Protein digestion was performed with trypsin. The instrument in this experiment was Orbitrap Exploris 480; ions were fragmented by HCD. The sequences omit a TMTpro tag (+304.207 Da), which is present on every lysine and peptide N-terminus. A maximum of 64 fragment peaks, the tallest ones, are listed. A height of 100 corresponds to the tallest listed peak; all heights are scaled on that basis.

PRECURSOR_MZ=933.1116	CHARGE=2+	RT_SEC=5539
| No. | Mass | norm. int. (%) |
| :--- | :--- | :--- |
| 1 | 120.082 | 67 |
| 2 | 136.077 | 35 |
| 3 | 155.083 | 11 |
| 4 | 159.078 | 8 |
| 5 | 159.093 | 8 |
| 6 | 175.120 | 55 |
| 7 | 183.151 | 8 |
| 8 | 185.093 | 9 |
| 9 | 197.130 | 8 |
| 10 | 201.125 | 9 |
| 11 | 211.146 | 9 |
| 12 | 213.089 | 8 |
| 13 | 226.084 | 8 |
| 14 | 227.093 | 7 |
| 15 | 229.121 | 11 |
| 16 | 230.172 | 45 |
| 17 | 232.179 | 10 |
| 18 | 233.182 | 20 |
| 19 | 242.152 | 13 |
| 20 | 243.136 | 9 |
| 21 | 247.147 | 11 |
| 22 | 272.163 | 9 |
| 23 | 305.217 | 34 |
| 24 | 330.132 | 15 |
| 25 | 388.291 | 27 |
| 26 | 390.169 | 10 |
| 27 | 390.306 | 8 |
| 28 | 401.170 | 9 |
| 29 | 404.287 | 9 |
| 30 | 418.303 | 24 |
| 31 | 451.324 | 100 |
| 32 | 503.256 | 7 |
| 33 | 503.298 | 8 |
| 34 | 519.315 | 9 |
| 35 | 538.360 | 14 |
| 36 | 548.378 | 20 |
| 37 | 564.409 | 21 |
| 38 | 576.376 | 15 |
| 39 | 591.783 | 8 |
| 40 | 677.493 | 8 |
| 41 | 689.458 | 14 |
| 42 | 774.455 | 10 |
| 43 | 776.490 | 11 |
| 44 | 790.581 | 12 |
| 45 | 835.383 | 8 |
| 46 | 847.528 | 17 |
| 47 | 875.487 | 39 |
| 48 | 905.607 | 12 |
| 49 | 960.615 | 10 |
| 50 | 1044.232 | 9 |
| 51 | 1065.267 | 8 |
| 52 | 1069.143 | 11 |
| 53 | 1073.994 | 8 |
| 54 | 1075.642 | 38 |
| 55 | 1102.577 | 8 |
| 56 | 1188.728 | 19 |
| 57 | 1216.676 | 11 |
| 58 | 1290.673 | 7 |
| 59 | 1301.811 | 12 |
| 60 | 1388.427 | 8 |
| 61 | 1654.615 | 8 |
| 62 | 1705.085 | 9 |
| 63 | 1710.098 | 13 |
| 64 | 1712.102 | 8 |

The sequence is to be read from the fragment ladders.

The precursor ion (m/z 933.1116, charge 2+) has a neutral mass of 1864.209 Da.

In the y series, reading runs from the C-terminus and begins at water plus a proton (19.018):
y1 451.324: +432.306 = K(+304.21)
y2 564.409: +113.085 = L/I
y3 677.493: +113.084 = L/I
y4 790.581: +113.088 = L/I
y5 905.607: +115.026 = D
Taking the last y ion from MH+ leaves 959.61 = an unresolved gap

From the N-terminus, the b series, with one proton (1.007) as its origin:
b1 418.303: +417.296 = L/I with the terminal +304.21
b3 576.376: +158.073 = perhaps A + S, or G + T (order unknown)
b4 689.458: +113.082 = L/I
b5 776.490: +87.032 = S
b6 847.528: +71.038 = A
b7 960.615: +113.087 = L/I
b8 1075.642: +115.027 = D
b9 1188.728: +113.086 = L/I
b10 1301.811: +113.083 = L/I
From the final b ion to the full peptide (MH+, water subtracted): 545.39 = perhaps K(+304.21) + L/I (order unknown)

The steps fix L[158.073]LSALDLLLK, where a mass stands for residues that they leave open. Each L may be isoleucine.

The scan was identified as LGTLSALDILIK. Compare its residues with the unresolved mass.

GT accounts for the 158.073 gap (calc. 158.069).
The whole peptide comes to 1864.189 Da, against 1864.209 measured.

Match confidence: high
Interpreted peaks: 272.163 -> int. GTL, 305.217 -> intact tag, 390.306 -> a1, 418.303 -> b1, 451.324 -> y1, 548.378 -> a3, 564.409 -> y2, 576.376 -> b3, 677.493 -> y3, 689.458 -> b4, 776.490 -> b5, 790.581 -> y4, 847.528 -> b6, 905.607 -> y5, 960.615 -> b7, 1075.642 -> b8, 1188.728 -> b9, 1301.811 -> b10